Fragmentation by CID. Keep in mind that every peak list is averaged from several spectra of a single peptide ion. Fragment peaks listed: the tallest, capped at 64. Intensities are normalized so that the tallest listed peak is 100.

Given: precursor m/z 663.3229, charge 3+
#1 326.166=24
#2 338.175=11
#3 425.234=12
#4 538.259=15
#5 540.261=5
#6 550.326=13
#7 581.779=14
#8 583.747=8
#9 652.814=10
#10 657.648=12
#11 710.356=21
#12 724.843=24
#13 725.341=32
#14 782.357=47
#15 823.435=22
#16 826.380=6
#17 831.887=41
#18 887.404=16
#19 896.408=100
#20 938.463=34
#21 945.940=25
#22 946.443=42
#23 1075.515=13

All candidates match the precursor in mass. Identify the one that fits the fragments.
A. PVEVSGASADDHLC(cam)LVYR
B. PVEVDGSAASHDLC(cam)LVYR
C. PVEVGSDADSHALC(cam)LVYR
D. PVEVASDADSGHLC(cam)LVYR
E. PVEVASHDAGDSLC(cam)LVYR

Best fit: B
Ion matches (b and y): 12 for A, 18 for B, 11 for C, 10 for D and 10 for E.

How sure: confident
Marked peaks: 338.175: y(2) +YR; 550.326: y(4) +LV; 710.356: y(5) +C(cam); 823.435: y(6) +L; 938.463: y(7) +D; 1075.515: y(8) +H; 538.259: y(8)(2+); 581.779: y(9)(2+) +S; 652.814: y(11)(2+) +AA; 724.843: y(13)(2+) +GS; 782.357: y(14)(2+) +D; 831.887: y(15)(2+) +V; 896.408: y(16)(2+) +E; 945.940: y(17)(2+) +V; 326.166: b(3) +PVE; 425.234: b(4) +V; 540.261: b(5) +D; 826.380: b(9); 887.404: y(16)-18(2+); 725.341: y(13)(2+) iso1; 946.443: y(17)(2+) iso1